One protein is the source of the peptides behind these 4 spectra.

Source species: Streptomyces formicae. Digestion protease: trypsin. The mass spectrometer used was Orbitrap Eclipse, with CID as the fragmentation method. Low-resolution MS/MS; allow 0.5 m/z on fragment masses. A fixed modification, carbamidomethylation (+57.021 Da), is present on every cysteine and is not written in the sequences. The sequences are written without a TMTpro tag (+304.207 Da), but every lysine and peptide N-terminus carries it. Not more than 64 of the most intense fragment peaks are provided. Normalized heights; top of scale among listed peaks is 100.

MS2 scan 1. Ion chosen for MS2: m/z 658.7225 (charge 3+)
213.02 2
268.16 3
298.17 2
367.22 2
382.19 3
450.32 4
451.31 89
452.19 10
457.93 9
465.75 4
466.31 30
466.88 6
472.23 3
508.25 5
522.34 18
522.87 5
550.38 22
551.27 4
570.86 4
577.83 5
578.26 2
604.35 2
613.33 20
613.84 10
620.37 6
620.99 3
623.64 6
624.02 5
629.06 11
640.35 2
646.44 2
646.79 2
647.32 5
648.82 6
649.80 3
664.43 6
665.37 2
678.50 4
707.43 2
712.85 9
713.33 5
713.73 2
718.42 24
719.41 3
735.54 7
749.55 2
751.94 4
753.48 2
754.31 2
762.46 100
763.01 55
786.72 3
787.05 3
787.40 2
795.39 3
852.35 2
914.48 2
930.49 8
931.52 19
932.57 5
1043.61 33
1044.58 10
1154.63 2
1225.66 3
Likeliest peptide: EAAAAPDIPVANVK
Match confidence: very high
Annotation: 451.31 [y1], 452.19 [y1 isotope], 465.75 [b7^2], 522.34 [b8^2], 550.38 [y2], 551.27 [y2 isotope], 570.86 [b9^2], 629.06 [y9^2], 646.44 [y3-H2O], 647.32 [b4], 712.85 [b12^2], 718.42 [b5], 719.41 [b5 isotope], 762.46 [b13^2], 930.49 [b7], 931.52 [y6], 932.57 [y6 isotope], 1043.61 [b8]

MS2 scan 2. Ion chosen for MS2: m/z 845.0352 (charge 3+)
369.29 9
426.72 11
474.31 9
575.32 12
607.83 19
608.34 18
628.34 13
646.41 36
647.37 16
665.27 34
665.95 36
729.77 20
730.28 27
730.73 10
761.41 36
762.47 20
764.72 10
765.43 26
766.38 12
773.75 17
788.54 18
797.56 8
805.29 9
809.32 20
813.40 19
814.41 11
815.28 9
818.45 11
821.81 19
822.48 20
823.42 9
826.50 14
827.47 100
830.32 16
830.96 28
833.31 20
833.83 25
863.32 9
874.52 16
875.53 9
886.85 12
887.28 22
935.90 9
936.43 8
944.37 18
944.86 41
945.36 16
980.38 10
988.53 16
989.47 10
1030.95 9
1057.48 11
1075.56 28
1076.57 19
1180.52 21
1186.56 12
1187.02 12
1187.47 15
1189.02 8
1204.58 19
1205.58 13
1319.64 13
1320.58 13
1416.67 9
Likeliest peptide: CYHSSCDDESNLDATALDR
Match confidence: very high
Annotation: 426.72 [b4^2], 474.31 [y4], 575.32 [y5], 607.83 [b7^2], 628.34 [b2], 646.41 [y6], 647.37 [y6 isotope], 665.27 [b8^2], 729.77 [b9^2], 761.41 [y7], 762.47 [y7 isotope], 765.43 [b3], 766.38 [b3 isotope], 797.56 [y14^2], 830.32 [b11^2], 874.52 [y8], 875.53 [y8 isotope], 886.85 [b12^2], 944.86 [b13^2], 980.38 [b14^2], 988.53 [y9], 989.47 [y9 isotope], 1075.56 [y10], 1076.57 [y10 isotope], 1186.56 [a7 or y11-H2O], 1204.58 [y11], 1205.58 [y11 isotope], 1319.64 [y12], 1320.58 [y12 isotope], 1416.67 [y13-H2O]

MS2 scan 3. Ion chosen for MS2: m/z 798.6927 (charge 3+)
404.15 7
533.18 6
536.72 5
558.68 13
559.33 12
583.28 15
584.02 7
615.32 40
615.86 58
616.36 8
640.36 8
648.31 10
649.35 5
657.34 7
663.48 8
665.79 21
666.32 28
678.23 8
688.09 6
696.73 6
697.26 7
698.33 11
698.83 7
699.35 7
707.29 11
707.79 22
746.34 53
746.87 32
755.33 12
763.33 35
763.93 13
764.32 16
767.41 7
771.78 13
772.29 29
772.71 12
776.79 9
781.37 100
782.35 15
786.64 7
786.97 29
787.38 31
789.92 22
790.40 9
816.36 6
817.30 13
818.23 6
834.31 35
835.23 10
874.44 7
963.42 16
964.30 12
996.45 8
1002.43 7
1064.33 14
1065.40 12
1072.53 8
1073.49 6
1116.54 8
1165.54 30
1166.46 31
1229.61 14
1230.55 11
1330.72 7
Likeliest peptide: DYYAGQNITTEADDEGDGR
Match confidence: very high
Annotation: 404.15 [y4], 533.18 [y5], 583.28 [b2 or y11^2], 615.32 [b8^2], 648.31 [y6], 666.32 [b9^2], 696.73 [y13^2], 707.29 [b10-H2O^2], 746.34 [b3], 763.33 [y7], 781.37 [b11^2], 817.30 [b4 or y8-NH3], 834.31 [y8], 835.23 [y8 isotope], 874.44 [b5], 963.42 [y9], 964.30 [y9 isotope], 1002.43 [b6], 1064.33 [y10], 1065.40 [y10 isotope], 1116.54 [b7], 1165.54 [y11], 1229.61 [b8], 1230.55 [b8 isotope], 1330.72 [b9]

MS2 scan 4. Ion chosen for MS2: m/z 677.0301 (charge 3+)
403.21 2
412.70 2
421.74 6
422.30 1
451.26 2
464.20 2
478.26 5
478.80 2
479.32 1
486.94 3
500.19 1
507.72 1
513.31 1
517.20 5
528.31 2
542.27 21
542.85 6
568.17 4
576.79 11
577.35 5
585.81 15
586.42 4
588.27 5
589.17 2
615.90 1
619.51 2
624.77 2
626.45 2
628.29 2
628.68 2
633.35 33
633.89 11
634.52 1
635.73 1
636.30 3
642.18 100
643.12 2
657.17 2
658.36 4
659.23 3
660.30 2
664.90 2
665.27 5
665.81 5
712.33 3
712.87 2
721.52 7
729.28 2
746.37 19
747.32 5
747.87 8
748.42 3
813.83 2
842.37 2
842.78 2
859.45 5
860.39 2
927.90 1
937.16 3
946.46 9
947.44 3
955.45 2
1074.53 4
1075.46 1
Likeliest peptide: AHLSELQSIASANGGNR
Match confidence: very high
Annotation: 403.21 [y4], 478.26 [b6^2], 517.20 [y5], 542.27 [b7^2], 576.79 [b8-H2O^2], 588.27 [y6], 589.17 [y6 isotope], 633.35 [b9-H2O^2], 642.18 [b9^2], 721.52 [b11^2], 746.37 [y8], 747.32 [y8 isotope], 859.45 [y9], 860.39 [y9 isotope], 946.46 [y10], 947.44 [y10 isotope], 1074.53 [y11], 1075.46 [y11 isotope]

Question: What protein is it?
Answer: Aminopeptidase Y (Arg, Lys, Leu preference) (KY5_4733c, A0A291QDH2).

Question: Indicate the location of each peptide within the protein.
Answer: EAAAAPDIPVANVK (41-54), AHLSELQSIASANGGNR (55-71), DYYAGQNITTEADDEGDGR (228-246), CYHSSCDDESNLDATALDR (289-307).

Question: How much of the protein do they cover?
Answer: A total of 69 of 321 residues (21%).